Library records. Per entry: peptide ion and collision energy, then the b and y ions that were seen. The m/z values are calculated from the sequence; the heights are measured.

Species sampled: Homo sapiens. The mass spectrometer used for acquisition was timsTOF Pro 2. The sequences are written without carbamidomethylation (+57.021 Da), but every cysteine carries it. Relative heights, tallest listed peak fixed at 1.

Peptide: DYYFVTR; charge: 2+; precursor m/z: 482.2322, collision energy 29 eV
276.1666 (0.10) = y2
279.0975 (0.06) = b2
375.2350 (0.40) = y3
442.1609 (0.10) = b3
522.3035 (0.72) = y4
685.3668 (1.00) = y5
848.4301 (0.09) = y6

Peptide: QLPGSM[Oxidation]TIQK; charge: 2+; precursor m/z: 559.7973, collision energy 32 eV
242.1499 (0.48) = b2
388.2554 (0.13) = y3
489.3031 (0.25) = y4
723.3705 (0.46) = y6
731.3392 (0.27) = b7
780.3920 (0.45) = y7
877.4448 (1.00) = y8

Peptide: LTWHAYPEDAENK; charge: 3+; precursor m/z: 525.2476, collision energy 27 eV
261.1557 (0.40) = y2
269.6423 (0.36) = b4++
305.1608 (0.74) = b5++
386.6925 (0.49) = b6++
390.1983 (0.41) = y3
401.6825 (1.00) = y7++
435.2189 (0.34) = b7++
461.2354 (0.49) = y4
483.2142 (0.23) = y8++
538.2772 (0.53) = b4
557.2537 (0.10) = b9++
576.2624 (0.55) = y5
587.2622 (0.60) = y10++
609.3143 (0.97) = b5
680.3018 (0.80) = y11++
705.3050 (0.76) = y6
730.8257 (0.88) = y12++
772.3777 (0.28) = b6
802.3577 (0.65) = y7
965.4211 (0.09) = y8
1036.4581 (0.09) = y9
1173.5171 (0.24) = y10

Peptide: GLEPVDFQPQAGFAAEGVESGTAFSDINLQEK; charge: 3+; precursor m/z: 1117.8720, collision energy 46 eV
276.1554 (0.34) = y2
300.1554 (0.19) = b3
397.2082 (0.23) = b4
404.2140 (0.33) = y3
496.2766 (0.35) = b5
517.2980 (0.25) = y4
547.2798 (0.07) = y9++
582.7984 (0.29) = y10++
611.3035 (0.08) = b6
631.3409 (0.46) = y5
633.3223 (0.29) = y11++
661.8329 (0.11) = y12++
705.3490 (0.20) = y13++
744.4250 (0.30) = y6
758.3719 (0.32) = b7
769.8703 (0.29) = y14++
819.4045 (0.16) = y15++
847.9152 (0.09) = y16++
859.4520 (0.19) = y7
886.4305 (1.00) = b8
912.4365 (0.17) = y17++
946.4840 (0.32) = y8
947.9551 (0.15) = y18++
983.4736 (0.09) = y19++
983.4833 (0.07) = b9
1057.0078 (0.13) = y20++
1085.5186 (0.11) = y21++
1093.5524 (0.31) = y9
1111.5419 (0.09) = b10
1121.0371 (0.22) = y22++
1164.5895 (0.19) = y10
1182.5790 (0.12) = b11
1233.5928 (0.14) = y24++
1239.6005 (0.08) = b12
1265.6372 (0.07) = y11
1322.6587 (0.03) = y12
1371.1562 (0.17) = y26++
1528.7430 (0.03) = b15
1538.7333 (0.08) = y14

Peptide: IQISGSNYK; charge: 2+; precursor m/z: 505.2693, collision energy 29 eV
242.1499 (0.48) = b2
310.1761 (0.10) = y2
355.2340 (0.18) = b3
424.2191 (0.14) = y3
442.2660 (0.08) = b4
511.2511 (0.11) = y4
568.2725 (0.16) = y5
655.3046 (1.00) = y6
768.3887 (0.36) = y7
896.4472 (0.15) = y8

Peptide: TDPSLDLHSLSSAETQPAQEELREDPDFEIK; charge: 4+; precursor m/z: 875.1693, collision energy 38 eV
389.2395 (0.27) = y3
514.2507 (0.11) = b5
536.3079 (0.53) = y4
540.2720 (0.25) = b10++
627.3041 (0.30) = b12++
651.3348 (0.24) = y5
662.8226 (0.40) = b13++
695.8461 (0.48) = y11++
727.3439 (0.79) = b14++
742.3618 (0.32) = b7
748.3876 (0.58) = y6
760.3674 (0.11) = y12++
841.8970 (0.31) = b16++
859.9152 (0.51) = y14++
879.4207 (0.51) = b8
890.4234 (0.38) = b17++
908.4416 (1.00) = y15++
966.4527 (0.23) = b9
992.4571 (0.25) = y8
1022.9948 (0.24) = y17++
1087.5160 (0.23) = y18++
1210.0667 (0.11) = y21++
1266.6086 (0.23) = y22++
1453.6805 (0.11) = b14

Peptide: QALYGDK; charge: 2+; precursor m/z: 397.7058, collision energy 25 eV
262.1397 (0.72) = y2
319.1612 (0.42) = y3
482.2245 (0.60) = y4
595.3086 (0.24) = y5
666.3457 (1.00) = y6

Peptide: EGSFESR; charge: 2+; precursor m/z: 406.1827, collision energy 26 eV
262.1510 (0.75) = y2
391.1936 (1.00) = y3
538.2620 (0.74) = y4
625.2940 (0.69) = y5
682.3155 (0.54) = y6